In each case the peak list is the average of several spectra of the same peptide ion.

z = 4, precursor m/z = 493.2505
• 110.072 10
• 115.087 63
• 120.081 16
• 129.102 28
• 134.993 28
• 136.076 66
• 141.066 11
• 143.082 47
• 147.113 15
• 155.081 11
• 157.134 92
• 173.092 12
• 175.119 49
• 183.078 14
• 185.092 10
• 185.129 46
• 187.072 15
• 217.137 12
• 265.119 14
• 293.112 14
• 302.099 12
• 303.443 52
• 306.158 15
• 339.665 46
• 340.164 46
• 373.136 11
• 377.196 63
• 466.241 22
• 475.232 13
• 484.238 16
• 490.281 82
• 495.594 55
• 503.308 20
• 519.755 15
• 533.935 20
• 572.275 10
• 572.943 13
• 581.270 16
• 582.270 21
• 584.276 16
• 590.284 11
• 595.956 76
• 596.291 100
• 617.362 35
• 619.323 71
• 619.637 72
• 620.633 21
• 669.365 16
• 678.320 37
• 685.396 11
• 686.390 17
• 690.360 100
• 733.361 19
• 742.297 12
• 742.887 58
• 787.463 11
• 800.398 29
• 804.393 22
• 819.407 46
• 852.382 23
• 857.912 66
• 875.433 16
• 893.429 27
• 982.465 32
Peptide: LAADDFRAKYEAELAMR (confidence 99%)
Calculated monoisotopic mass: 1968.9727 Da
Matched intensity: 67%
Bond coverage: 13 of 16
Assigned peaks:
175.12 → y1
306.16 → y2
377.20 → y3
490.28 → y4
619.32 → y5
690.36 → y6
819.41 → y7
982.47 → y8
742.89 → y12++
495.59 → y12+++
800.40 → y13++
533.94 → y13+++
857.91 → y14++
572.28 → y14+++
893.43 → y15++
595.96 → y15+++
619.64 → y16+++
185.13 → b2
157.13 → a2
115.09 → int AA-CO
143.08 → int AA
187.07 → int AD
265.12 → int YE-CO
293.11 → int YE
302.10 → int ADD
373.14 → int AADD
503.31 → int FRAK
120.08 → imm. F
136.08 → imm. Y
596.29 → y15+++ iso1

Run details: Material from Escherichia coli was analysed. Peptides were fragmented with HCD.